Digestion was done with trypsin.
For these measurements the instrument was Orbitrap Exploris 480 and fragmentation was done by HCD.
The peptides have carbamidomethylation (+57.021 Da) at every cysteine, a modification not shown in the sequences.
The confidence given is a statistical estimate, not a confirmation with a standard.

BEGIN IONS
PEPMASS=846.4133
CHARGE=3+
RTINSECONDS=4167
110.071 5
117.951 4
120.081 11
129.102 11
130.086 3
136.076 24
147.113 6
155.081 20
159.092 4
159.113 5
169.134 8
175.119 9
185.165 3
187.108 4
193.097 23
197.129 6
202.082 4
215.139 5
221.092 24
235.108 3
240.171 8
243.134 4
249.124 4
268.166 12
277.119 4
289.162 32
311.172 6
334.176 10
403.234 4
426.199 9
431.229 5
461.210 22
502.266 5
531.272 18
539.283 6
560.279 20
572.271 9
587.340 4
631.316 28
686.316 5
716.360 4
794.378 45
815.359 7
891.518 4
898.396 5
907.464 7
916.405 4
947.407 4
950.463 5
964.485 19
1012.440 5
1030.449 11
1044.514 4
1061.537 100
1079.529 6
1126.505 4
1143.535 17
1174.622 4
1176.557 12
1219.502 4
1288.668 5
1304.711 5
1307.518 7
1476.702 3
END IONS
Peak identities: Y immonium (136.08), int(PG) (155.08), int(PV-CO) (169.13), y1 (175.12), a2 (193.10), int(PV) (197.13), b2 (221.09), int(YA) (235.11), int(LPG) (268.17), y2 (289.16), int(PVN) (311.17), b3 (334.18), a4 (403.23), int(PVND) (426.20), b4 (431.23), y4 (461.21), int(PGIYA) (502.27), y10 2+ (531.27), int(PVNDL) (539.28), y5 (560.28), y6 (631.32), int(PVNDLM[+15.9949]) (686.32), y7 (794.38), y8 (907.46), y9 (964.49), y10-NH3 (1044.51), y10 (1061.54), y11 (1174.62), y12 (1288.67), b13 (1476.70)
Putative IDs:
  GYIPVNDLM[+15.9949]ETNLPGIYAVGDNR (99%)
Modifications: oxidation on M9
Calculated mass: 2536.2268 Da
Explained intensity: 71%
Backbone bonds with an ion: 14 of 22
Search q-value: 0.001
Precursor neutral mass: 2536.218 Da
Residues the ladder does not order: G1-Y2, V5-T11, G20-D21